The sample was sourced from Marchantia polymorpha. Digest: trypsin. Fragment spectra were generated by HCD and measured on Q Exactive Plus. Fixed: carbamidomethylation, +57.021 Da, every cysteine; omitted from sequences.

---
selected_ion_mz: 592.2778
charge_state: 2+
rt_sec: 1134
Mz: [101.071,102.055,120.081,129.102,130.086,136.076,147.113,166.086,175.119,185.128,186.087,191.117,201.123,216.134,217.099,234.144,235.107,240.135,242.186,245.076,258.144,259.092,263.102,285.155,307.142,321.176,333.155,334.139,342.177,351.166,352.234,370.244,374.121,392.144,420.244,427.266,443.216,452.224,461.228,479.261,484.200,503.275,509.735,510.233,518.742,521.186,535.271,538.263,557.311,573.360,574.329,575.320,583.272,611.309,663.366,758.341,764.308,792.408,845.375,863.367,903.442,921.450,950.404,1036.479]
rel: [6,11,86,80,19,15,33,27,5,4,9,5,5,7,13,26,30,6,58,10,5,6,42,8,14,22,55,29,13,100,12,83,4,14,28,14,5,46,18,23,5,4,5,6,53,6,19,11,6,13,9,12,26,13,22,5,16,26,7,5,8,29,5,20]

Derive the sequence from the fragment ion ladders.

A neutral mass of 1182.541 Da follows from the precursor at m/z 592.2778 with charge 2+.

Here is the y series, read from the C-terminus and starting from water plus a proton (19.018):
y1 147.113: +128.095 = K
y2 234.144: +87.031 = S
y3 321.176: +87.032 = S
y4 420.244: +99.068 = V
y5 535.271: +115.027 = D
y6 663.366: +128.095 = K
y7 792.408: +129.042 = E
y8 921.450: +129.042 = E
y9 1036.479: +115.029 = D
The whole peptide (MH+) lies 147.07 above the last y ion, matching F

The b series goes from the N-terminus, and its starting value is a proton (1.007):
b2 263.102: +262.095 = a gap consistent with D + F, or M + M
b3 392.144: +129.042 = E
b4 521.186: +129.042 = E
b6 764.308: +243.122 = a gap consistent with D + K, or R + S
b(n) 950.404: +186.096 = a gap consistent with W, or S + V
The gap from the last b ion to the whole peptide (MH+, less water) is 215.13, which corresponds to a gap consistent with K + S

The peptide matched here is FDEEKDVSSK; its mass is calculated as 1182.540 Da.

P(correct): 99%
Peak labels: {"immonium E": 102.055, "immonium F": 120.081, "y1-H2O": 129.102, "y1-NH3": 130.086, "y1": 147.113, "y2-H2O": 216.134, "y2": 234.144, "a2": 235.107, "internal EK-H2O": 240.135, "internal DE": 245.076, "internal EK": 258.144, "internal EE": 259.092, "b2": 263.102, "y3": 321.176, "internal DEE": 374.121, "b3": 392.144, "y4": 420.244, "y8-H2O++": 452.224, "y8++": 461.228, "y9-H2O++": 509.735, "y9-NH3++": 510.233, "y9++": 518.742, "b4": 521.186, "y5": 535.271, "precursor-H2O++": 583.272, "y6": 663.366, "b6": 764.308, "y7": 792.408, "y8-H2O": 903.442, "y8": 921.450, "b8": 950.404, "y9": 1036.479}